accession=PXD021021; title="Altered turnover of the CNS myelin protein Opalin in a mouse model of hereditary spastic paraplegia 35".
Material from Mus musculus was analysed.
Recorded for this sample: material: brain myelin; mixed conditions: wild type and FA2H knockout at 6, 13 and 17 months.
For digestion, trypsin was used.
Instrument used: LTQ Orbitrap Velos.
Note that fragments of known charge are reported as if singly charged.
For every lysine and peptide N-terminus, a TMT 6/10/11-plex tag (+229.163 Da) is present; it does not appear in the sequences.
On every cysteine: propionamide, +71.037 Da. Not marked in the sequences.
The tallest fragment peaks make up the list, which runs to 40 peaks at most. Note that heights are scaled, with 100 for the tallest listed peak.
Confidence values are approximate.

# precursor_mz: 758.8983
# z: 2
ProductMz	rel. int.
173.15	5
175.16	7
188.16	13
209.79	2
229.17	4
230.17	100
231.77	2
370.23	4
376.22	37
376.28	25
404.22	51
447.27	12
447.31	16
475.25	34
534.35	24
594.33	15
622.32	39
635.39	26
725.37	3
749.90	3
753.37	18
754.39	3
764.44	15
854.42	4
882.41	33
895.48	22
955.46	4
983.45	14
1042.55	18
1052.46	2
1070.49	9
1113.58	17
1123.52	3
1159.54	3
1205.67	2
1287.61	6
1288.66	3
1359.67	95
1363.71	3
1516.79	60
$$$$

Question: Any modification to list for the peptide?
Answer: None to report.

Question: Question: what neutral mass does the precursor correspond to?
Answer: Result 1515.782 Da; calc: (m/z − 1.00728) × 2.

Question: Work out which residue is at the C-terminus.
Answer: Lysine [K].

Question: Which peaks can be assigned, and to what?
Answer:
  376.28 y1
  447.31 y2
  534.35 y3
  635.39 y4
  764.44 y5
  895.48 y6
  1042.55 y7
  1113.58 y8
  404.22 b1
  475.25 b2
  622.32 b3
  753.37 b4
  882.41 b5
  983.45 b6
  1070.49 b7
  1123.52 b8-H2O
  376.22 a1
  594.33 a3
  725.37 a4
  854.42 a5
  955.46 a6
  749.90 precursor-H2O(2+)
  1516.79 precursor
  230.17 cleaved tag

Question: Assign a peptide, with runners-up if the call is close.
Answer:
1) CAFMETSAK [near certain, 99%]